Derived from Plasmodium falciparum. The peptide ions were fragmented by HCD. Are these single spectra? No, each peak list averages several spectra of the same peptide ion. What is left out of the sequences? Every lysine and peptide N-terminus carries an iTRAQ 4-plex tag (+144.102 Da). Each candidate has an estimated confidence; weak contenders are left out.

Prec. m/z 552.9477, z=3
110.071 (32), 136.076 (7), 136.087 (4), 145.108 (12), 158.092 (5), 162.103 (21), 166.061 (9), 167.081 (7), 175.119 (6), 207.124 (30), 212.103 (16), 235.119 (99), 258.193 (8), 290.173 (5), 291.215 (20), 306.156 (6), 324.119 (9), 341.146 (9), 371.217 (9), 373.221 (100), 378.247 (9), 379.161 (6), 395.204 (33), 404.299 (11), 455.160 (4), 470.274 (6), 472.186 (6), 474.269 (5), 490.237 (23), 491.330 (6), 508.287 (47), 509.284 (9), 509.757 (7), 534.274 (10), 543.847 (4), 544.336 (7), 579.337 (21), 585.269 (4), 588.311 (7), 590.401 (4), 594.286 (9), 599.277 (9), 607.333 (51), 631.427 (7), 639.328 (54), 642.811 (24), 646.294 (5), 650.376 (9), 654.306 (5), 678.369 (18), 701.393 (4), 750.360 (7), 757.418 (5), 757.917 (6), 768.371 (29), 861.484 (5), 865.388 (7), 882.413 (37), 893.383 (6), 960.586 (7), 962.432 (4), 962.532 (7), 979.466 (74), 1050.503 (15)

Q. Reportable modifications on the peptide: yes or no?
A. No reportable modification.

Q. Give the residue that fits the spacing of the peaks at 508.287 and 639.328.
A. A difference of 131.041 is observed; it matches methionine (M), residue mass 131.040.

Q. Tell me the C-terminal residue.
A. Residue: arginine (R).

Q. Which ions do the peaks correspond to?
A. y1 +R = 175.119, y3 +YG = 395.204, y4 +L = 508.287, y5 +M = 639.328, y6 +E = 768.371, y7 +N = 882.413, y8 +P = 979.466, y8++ = 490.237, y9 +A = 1050.503, y10++ +H = 594.286, y11++ +P = 642.811, b1 +I = 258.193, b2 +D = 373.221, b3 +P = 470.274, b4 +H = 607.333, b5 +A = 678.369, b8++ +PNE = 509.757, y1-NH3 = 158.092, y6-H2O = 750.360, y7-NH3 = 865.388, y8-NH3 = 962.432, b6-H2O = 757.418, a4 = 579.337, a5 = 650.376, int. PH-CO = 207.124, int. PN = 212.103, int. PH = 235.119, int. PHA = 306.156, int. PNE = 341.146, int. PNEM = 472.186, int. PNEML = 585.269, int. PHAPNE = 646.294, immonium H = 110.071, immonium Y = 136.076, whole tag = 145.108, y4 isotope = 509.284

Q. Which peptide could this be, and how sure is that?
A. IDPHAPNEMLYGR
Confidence in the match: secure

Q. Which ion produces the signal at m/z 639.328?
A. The signal at m/z 639.328 corresponds to y5, namely the last 5 residues (MLYGR), charge 1+.

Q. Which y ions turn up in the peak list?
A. y1, y3, y4, y5, y6, y7, y8, y9, y10 and y11.

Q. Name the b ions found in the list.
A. b1, b2, b3, b4, b5 and b8.